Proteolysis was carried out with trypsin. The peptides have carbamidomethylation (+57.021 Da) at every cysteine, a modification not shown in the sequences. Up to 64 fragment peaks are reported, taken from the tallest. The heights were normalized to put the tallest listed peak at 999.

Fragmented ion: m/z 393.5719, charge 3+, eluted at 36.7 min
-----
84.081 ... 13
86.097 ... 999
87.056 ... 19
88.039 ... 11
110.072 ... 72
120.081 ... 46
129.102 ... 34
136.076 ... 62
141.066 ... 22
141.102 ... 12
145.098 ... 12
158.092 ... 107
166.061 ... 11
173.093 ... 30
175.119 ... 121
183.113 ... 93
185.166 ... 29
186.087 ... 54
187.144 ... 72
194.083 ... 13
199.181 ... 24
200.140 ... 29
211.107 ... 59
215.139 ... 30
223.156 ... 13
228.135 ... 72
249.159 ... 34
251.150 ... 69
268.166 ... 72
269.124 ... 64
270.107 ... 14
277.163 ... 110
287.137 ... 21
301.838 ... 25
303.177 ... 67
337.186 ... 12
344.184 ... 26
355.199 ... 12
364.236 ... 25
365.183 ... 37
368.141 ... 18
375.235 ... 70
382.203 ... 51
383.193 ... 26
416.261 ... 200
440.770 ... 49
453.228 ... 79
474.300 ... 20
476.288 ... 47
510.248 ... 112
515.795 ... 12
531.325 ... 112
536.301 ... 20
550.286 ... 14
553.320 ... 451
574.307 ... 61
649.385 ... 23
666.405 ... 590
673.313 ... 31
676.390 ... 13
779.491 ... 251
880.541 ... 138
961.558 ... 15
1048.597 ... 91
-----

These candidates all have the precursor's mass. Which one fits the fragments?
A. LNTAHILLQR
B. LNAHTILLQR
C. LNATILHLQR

C

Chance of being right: 99%
Peaks accounted for: 86.097: immonium L/I, 87.056: immonium N, 110.072: immonium H, 145.098: int(AT-CO), 158.092: y1-NH3, 173.093: int(AT), 175.119: y1, 186.087: int(NA), 187.144: int(TI-CO), 200.140: a2, 211.107: b2-NH3, 215.139: int(TI), 228.135: b2, 269.124: int(NAT-H2O), 277.163: y4^2+, 287.137: int(NAT), 303.177: y2, 364.236: int(ILH), 382.203: b4-H2O, 383.193: b4-NH3, 416.261: y3, 440.770: y7^2+, 476.288: y8^2+, 536.301: y4-NH3, 553.320: y4, 649.385: y5-NH3, 666.405: y5, 779.491: y6, 880.541: y7, 1048.597: y9-NH3
Likely also present: LHMAPVGVSIR, charge 3, m/z 393.89; its peaks: 251.150: b2, 375.235: y3, 453.228: b4, 474.300: y4, 531.325: y5